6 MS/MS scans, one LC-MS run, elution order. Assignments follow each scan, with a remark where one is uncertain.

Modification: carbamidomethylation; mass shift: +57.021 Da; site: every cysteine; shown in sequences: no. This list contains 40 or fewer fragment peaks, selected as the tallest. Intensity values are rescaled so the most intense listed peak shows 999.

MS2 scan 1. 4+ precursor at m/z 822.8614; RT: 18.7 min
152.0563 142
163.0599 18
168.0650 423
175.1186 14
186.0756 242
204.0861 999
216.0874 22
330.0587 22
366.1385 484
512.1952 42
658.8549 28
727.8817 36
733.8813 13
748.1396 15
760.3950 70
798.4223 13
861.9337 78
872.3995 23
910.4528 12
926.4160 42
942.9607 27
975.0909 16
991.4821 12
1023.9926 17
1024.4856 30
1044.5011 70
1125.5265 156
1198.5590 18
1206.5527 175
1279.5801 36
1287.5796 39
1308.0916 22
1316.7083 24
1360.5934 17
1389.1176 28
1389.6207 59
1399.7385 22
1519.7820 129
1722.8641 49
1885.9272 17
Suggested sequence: KLN[Glycan:HexNAc5Hex5Fuc1]YTLSQGHR, probability 0.90
Matched peaks:
ion	m/z
oxonium HexNAc-2H2O	168.0650
y1	175.1186
oxonium HexNAc-H2O	186.0756
oxonium HexNAc	204.0861
oxonium HexHexNAc	366.1385
oxonium HexHexNAcFuc	512.1952
Y0^2+	658.8549
Y1^2+	760.3950
y7	798.4223
Y2^2+	861.9337
Y3^2+	942.9607
Y4^2+	1023.9926
Y4^2+ isotope	1024.4856
Y0	1316.7083
Y1	1519.7820
Y2	1722.8641

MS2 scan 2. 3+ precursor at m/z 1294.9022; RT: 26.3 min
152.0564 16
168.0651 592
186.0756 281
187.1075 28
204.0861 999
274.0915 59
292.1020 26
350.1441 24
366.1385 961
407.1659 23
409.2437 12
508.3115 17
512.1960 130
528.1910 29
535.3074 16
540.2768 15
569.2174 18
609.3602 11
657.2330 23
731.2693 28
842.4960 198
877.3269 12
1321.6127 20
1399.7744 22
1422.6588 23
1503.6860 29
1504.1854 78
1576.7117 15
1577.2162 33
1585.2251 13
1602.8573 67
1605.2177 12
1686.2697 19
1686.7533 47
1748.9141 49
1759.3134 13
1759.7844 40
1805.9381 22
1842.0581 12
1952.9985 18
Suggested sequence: unidentified

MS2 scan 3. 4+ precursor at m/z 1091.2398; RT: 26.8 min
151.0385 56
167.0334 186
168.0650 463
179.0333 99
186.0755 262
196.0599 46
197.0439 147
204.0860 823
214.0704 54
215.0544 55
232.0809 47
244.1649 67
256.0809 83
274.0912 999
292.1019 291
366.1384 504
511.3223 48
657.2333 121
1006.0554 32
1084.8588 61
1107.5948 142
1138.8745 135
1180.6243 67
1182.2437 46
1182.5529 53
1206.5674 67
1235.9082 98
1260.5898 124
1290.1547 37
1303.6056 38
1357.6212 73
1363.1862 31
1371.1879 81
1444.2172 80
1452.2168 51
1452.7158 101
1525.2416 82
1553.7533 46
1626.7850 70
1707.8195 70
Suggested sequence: unknown

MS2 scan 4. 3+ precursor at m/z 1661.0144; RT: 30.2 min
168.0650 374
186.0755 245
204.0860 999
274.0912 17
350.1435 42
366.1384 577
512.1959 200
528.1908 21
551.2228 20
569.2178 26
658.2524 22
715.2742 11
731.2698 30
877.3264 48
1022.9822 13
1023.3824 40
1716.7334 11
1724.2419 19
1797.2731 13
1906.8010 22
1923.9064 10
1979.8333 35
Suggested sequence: no confident match

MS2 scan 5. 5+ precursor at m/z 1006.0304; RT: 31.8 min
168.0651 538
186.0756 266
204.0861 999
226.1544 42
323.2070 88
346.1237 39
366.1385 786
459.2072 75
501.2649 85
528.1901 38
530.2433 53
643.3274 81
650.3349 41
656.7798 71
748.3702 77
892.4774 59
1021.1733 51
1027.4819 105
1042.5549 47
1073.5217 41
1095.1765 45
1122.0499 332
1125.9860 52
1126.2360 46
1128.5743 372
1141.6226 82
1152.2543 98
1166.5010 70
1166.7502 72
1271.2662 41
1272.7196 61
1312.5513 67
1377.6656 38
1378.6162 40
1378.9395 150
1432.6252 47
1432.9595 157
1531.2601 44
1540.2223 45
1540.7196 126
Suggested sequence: unknown

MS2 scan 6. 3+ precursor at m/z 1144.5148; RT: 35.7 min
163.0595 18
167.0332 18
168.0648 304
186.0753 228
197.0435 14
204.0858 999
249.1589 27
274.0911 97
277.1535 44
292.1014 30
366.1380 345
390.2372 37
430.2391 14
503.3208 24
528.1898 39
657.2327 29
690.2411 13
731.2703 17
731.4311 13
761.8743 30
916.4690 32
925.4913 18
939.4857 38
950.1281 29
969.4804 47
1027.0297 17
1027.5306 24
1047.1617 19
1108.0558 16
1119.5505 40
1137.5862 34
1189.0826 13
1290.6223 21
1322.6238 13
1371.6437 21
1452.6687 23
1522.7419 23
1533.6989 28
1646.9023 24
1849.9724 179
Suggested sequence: YIIILDPAISGNETK, glycosylated (about 1785 Da of glycan, composition uncertain), probability 0.90
Matched peaks:
ion	m/z
oxonium HexNAc-2H2O	168.0648
oxonium HexNAc-H2O	186.0753
oxonium HexNAc	204.0858
a2	249.1589
b2	277.1535
oxonium HexHexNAc	366.1380
b3	390.2372
b4	503.3208
oxonium Hex2HexNAc	528.1898
b6	731.4311
y9	916.4690
Y1^2+	925.4913
Y2^2+	1027.0297
Y2^2+ isotope	1027.5306
Y3^2+	1108.0558
Y4^2+	1189.0826
Y0	1646.9023
Y1	1849.9724

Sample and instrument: Cleavage enzyme: trypsin. Fragmentation | HCD.